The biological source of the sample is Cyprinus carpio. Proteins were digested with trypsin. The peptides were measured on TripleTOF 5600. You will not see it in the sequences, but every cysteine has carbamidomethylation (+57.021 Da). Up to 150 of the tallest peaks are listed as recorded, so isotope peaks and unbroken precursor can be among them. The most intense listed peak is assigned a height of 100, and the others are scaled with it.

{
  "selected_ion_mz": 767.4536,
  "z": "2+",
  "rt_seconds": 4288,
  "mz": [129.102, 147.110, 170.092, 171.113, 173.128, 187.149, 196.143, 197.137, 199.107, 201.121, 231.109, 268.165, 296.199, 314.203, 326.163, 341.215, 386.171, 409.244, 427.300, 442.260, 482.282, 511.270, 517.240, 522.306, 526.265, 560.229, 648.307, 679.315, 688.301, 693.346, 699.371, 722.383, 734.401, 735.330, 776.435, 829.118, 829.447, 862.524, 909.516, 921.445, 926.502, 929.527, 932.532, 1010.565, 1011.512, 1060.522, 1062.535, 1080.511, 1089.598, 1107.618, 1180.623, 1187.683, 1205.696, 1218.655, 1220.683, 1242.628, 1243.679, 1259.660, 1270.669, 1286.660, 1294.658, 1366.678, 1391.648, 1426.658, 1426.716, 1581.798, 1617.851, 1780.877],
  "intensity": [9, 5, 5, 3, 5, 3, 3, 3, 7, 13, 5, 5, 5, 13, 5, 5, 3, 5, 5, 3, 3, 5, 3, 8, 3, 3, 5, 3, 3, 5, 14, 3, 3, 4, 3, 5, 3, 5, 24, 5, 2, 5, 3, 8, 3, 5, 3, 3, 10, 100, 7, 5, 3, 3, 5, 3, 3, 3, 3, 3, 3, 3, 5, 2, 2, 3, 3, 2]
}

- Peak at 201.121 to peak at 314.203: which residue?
  Gap 113.082: leucine or isoleucine (L/I), residue mass 113.084.

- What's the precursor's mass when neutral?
  Applying (m/z − 1.00728) × 2 yields 1532.893 Da.

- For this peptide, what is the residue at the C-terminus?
  R (arginine).

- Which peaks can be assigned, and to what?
  699.37 (y7+) | 909.52 (y9+) | 1010.57 (y10+) | 1107.62 (y11+) | 1220.68 (y12+) | 201.12 (b2+) | 314.20 (b3+) | 427.30 (b4+) | 1205.70 (b12+) | 1089.60 (y11-H2O+) | 296.20 (b3-H2O+) | 1187.68 (b12-H2O+) | 173.13 (a2+) | 199.11 (internal-PT)

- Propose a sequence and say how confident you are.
  SLLLPTPIPVSSGPR (prob. 99%)

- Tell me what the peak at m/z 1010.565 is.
  Identity of m/z 1010.565: y10+ - the last 10 residues (TPIPVSSGPR), charge 1+.

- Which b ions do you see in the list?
  b2, b3, b4 and b12.